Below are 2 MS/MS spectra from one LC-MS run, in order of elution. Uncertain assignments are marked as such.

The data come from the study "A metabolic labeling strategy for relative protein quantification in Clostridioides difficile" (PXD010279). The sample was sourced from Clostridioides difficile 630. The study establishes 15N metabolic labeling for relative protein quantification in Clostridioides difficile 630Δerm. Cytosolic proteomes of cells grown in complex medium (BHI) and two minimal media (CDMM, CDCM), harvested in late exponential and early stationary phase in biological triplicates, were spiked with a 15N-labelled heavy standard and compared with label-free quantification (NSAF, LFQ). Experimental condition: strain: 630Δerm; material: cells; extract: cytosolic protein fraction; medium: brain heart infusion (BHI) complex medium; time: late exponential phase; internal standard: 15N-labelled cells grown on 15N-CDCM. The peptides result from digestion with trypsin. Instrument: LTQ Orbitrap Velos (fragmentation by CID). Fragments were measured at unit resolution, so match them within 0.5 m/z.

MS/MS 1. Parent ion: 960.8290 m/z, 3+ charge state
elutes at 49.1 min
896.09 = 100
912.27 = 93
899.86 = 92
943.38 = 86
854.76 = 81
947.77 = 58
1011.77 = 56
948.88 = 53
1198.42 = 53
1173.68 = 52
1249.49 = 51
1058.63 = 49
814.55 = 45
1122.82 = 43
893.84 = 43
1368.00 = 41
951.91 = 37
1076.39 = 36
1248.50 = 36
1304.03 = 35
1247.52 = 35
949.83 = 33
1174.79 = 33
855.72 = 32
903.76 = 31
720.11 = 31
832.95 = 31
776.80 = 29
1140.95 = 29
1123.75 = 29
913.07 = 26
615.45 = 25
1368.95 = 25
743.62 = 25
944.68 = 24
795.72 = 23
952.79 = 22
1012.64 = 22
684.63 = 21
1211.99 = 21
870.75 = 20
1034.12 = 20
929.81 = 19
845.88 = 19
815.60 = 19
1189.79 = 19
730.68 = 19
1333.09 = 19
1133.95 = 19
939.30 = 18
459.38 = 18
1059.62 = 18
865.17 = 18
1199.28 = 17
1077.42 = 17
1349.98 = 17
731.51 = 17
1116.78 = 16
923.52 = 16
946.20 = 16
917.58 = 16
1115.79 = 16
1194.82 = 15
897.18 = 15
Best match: IASLTDEEKAN[Deamidated]GVIASSAGNHAQGVALGAK
Conf.: medium, 75%
Could also be: IASLTDEEKANGVIASSAGN[Deamidated]HAQGVALGAK (very low, 15%)
The doubt is over which residue is modified.
Source protein: L-threonine dehydratase catabolic TdcB (tdcB, Q182J9)
Neutral mass: 2879.465 Da
Identified fragments, taking the likeliest candidate: 459.38 (y5) | 615.45 (y7) | 684.63 (y15++) | 720.11 (y16++) | 730.68 (b7) | 743.62 (y8) | 776.80 (y17++) | 814.55 (y9) | 815.60 (y9 iso1) | 832.95 (y26+++) | 854.76 (y19++) | 870.75 (y27+++) | 899.86 (y28+++ or b19-H2O++) | 912.27 (y20++) | 923.52 (y29+++) | 947.77 (y21++) | 951.91 (y10) | 952.79 (y10 iso1) | 1011.77 (y22++) | 1034.12 (b21++) | 1058.63 (b10) | 1059.62 (b10 iso1) | 1076.39 (y23++) | 1122.82 (y12) | 1123.75 (y12 iso1) | 1133.95 (b23++) | 1140.95 (y24++) | 1173.68 (b11) | 1174.79 (b11 iso1) | 1198.42 (y25++) | 1211.99 (b25++) | 1247.52 (b26++) | 1304.03 (b27++) | 1368.00 (b29++ or y15)

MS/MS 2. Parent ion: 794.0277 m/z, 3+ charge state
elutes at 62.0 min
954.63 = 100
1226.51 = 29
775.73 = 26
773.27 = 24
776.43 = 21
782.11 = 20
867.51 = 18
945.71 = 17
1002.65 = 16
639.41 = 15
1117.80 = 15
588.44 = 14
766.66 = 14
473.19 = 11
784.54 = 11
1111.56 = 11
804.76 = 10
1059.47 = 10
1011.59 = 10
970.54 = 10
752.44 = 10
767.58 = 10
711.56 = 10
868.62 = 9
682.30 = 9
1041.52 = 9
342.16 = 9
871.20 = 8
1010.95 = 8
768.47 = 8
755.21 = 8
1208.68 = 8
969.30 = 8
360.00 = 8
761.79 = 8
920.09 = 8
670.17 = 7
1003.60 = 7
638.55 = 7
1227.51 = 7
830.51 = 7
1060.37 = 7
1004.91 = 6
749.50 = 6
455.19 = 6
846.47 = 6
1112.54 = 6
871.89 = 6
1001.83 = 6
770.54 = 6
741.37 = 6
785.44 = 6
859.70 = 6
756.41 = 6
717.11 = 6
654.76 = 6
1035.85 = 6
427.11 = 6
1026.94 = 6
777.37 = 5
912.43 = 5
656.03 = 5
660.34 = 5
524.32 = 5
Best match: ETEIN[Deamidated]GQGPNIDDEDIDTLYK
Conf.: fairly high, 95%
Formula: C100H154N24O43
Share of listed intensity explained: 49%
Bonds covered: 12 of 20
Source protein: Tagatose-6-phosphate kinase (fruK, Q185E1)
Neutral mass: 2379.061 Da
Identified fragments: 342.16 (b3-H2O) | 360.00 (b3) | 473.19 (b4) | 524.32 (y4) | 588.44 (b5) | 639.41 (y5) | 752.44 (y6) | 773.27 (b7) | 775.73 (y13++) | 804.76 (y14++) | 830.51 (b8) | 867.51 (y7) | 920.09 (b17-H2O++) | 954.63 (y17++) | 970.54 (b18-H2O++) | 1010.95 (y18++) | 1026.94 (b19-H2O++) | 1041.52 (b10) | 1111.56 (y9) | 1112.54 (y9 iso1) | 1226.51 (y10) | 1227.51 (y10 iso1)